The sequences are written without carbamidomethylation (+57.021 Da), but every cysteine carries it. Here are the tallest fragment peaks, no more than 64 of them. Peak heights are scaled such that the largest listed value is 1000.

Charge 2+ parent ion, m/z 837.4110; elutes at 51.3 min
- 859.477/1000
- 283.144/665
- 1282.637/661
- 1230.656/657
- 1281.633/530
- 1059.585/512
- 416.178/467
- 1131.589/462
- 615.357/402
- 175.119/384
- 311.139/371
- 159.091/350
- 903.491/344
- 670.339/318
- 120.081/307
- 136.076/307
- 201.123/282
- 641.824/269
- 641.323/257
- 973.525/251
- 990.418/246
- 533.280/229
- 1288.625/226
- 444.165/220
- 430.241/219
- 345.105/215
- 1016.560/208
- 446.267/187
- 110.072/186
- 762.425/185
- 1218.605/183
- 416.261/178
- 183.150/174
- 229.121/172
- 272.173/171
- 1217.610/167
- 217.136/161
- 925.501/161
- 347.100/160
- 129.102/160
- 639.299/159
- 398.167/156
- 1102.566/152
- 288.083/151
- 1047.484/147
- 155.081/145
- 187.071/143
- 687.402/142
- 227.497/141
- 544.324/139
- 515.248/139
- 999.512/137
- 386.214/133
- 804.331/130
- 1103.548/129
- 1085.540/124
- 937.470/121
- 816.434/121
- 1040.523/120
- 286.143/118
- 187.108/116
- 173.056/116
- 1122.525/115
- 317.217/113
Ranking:
1) N(deam)GDGVVDISELQEGLK (confidence 98%)
Elemental formula: C70H116N18O29
Calculated monoisotopic mass: 1672.8156 Da
Precursor error: -4.8 ppm
Intensity explained: 23%
Backbone bonds with an ion: 11 of 15
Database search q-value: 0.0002
Organism: Bos taurus
Fragment matches: y3 = 317.22, y4 = 446.27, y6 = 687.40, y7 = 816.43, y8 = 903.49, y9 = 1016.56, y10 = 1131.59, y11 = 1230.66, b2 = 173.06, b3 = 288.08, b4 = 345.11, b5 = 444.17, y1-H2O = 129.10, a5 = 416.18

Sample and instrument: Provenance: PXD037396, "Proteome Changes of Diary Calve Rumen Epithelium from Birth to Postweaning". Taxon: Bos taurus. Recorded for this sample: strain: Holstein; material: rumen epithelium. Enzyme used for proteolysis: trypsin. The peptide ions were fragmented by HCD; the mass spectrometer was Q Exactive HF.